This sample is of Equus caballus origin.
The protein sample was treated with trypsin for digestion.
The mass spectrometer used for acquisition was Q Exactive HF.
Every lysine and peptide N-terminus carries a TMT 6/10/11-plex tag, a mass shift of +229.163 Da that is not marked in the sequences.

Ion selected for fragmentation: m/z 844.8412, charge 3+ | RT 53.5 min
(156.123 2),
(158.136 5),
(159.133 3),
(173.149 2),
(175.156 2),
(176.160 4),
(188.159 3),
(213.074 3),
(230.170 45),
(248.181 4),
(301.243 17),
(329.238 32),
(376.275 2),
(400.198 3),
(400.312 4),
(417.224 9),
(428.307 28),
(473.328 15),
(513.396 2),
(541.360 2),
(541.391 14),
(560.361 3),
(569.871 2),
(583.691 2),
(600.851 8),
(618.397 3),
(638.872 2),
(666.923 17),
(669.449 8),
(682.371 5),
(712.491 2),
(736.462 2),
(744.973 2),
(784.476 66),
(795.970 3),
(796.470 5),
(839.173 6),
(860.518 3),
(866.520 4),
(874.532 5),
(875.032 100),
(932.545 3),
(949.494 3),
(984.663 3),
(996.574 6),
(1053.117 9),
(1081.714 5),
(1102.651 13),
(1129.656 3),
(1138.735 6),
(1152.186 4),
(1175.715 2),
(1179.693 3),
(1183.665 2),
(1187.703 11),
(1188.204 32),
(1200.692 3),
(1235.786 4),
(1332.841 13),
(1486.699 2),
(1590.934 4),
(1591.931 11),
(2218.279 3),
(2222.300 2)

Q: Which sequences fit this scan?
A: VVIQDPYRPPGPPGKPK
Confidence: high

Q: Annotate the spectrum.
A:
230.170: cleaved tag
301.243: a1
329.238: b1
376.275: y1
400.312: a2
417.224: int(PYR)
428.307: b2
473.328: y2
513.396: a3
541.360: y6++
541.391: b3
569.871: y7++
600.851: b8++
618.397: y8++
666.923: y9++
669.449: b4
736.462: y10-NH3++
744.973: y10++
784.476: b5
839.173: parent-NH3+++
866.520: y12-NH3++
875.032: y12++
932.545: y13++
984.663: y5
996.574: y14++
1053.117: y15++
1081.714: y6
1102.651: y16++
1138.735: y7
1183.665: b8-NH3
1200.692: b8
1235.786: y8
1332.841: y9

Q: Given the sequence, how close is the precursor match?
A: The calculated m/z comes out at 844.8472, for an error of -7.1 ppm.

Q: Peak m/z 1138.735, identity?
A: m/z 1138.735 is identified as y7, representing the last 7 residues (GPPGKPK), charge 1+.

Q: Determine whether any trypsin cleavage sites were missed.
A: Zero missed sites.

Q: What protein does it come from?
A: Titin (TTN, A0A5F5PKC5), residues 16480 to 16496.